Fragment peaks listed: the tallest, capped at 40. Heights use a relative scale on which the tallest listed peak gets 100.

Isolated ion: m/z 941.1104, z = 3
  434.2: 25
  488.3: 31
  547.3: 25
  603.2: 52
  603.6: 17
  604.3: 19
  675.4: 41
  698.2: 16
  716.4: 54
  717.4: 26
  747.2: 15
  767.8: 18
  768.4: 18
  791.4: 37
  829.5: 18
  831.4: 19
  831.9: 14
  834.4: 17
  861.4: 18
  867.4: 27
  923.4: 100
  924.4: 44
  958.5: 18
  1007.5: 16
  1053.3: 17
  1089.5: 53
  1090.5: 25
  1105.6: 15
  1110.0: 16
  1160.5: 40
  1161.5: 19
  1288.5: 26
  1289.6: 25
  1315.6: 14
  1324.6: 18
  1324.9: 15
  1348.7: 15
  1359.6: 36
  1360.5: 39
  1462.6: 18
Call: (+304.21)-ELDEC(+47.98)FAQANDQM(+15.99)EILDSLIR
Est. probability: 85%
PTMs: a TMTpro tag on the N-terminus, trioxidation on C5 and oxidation on M13; Mass error: -0.9 ppm; Backbone bonds with an ion: 15 of 20; Protein: Desmoplakin (DSP, P15924); Protein positions: 106-126; Species: Homo sapiens; Observed mass: 2820.309 Da
Assignments: b1 at 434.2, y4 at 488.3, b2 at 547.3, y5 at 603.2, y6 at 716.4, y6 M+1 at 717.4, y13^2+ at 767.8, b4 at 791.4, y7 at 829.5, y14^2+ at 831.4, y15^2+ at 867.4, b13-H2O^2+ at 923.4, y8 at 958.5, b15^2+ at 1053.3, b6 at 1089.5, b6 M+1 at 1090.5, y9 at 1105.6, b16^2+ at 1110.0, b7 at 1160.5, b7 M+1 at 1161.5, b8 at 1288.5, b8 M+1 at 1289.6, b20-H2O^2+ or b20-NH3^2+ at 1315.6, b20^2+ at 1324.6, y11 at 1348.7, b9 at 1359.6, y12 at 1462.6

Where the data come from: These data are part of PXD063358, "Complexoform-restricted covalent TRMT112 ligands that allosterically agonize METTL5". Sample from Homo sapiens. Experimental condition: strain: Ramos; material: cells; extract: streptavidin enrichment of probe-labelled proteins (protein-directed ABPP); method: TMT multiplex, MS3, Orbitrap; multiplexed conditions: DMSO or competitors FWG-1A, FWG-1B, FWG-2A, FWG-2B (50 µM, 3 h) followed by alkyne probes FWG-3A, FWG-3B, FWG-4A, FWG-4B (10 µM, 1 h); fraction: 04. Peptides were generated by digestion with trypsin. Fragmentation used: CID. Fragment masses are of low resolution, good to about 0.5 m/z.